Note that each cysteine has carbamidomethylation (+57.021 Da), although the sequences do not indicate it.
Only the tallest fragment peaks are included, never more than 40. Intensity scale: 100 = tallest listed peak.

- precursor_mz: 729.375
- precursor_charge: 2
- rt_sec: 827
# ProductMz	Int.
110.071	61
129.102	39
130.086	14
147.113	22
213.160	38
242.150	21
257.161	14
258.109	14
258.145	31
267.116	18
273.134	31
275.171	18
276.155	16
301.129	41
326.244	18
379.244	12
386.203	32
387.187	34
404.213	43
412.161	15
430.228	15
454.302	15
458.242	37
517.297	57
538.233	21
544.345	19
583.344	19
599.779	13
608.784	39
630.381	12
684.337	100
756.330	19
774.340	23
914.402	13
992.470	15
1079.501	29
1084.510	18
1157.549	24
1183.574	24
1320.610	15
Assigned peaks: 147.113: y1+, 275.171: y2+, 544.345: y5+, 992.470: y9+, 1079.501: y10+, 608.784: y11++, 379.244: b3+, 914.402: b8+, 1084.510: b10+, 1183.574: b11+, 129.102: y1-H2O+, 130.086: y1-NH3+, 257.161: y2-H2O+, 258.145: y2-NH3+, 599.779: y11-H2O++, 110.071: imm H
Best match: KLHSSDMN[+0.9840]GLVQK
Probability: 0.98
Modified residues: deamidation on N8; Formula: C61H104N18O21S; Monoisotopic mass: 1456.7344 Da; Matched intensity: 36%; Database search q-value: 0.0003; Species: Homo sapiens; Observed mass: 1456.735 Da

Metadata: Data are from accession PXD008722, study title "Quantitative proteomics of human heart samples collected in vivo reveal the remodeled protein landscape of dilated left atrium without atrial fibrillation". Taxonomy: Homo sapiens. Sample conditions: material: right atrium biopsy; clinical group: mitral valve regurgitation; fraction: 11. Digestion of the proteins employed trypsin. Data were collected with HCD fragmentation on Q Exactive.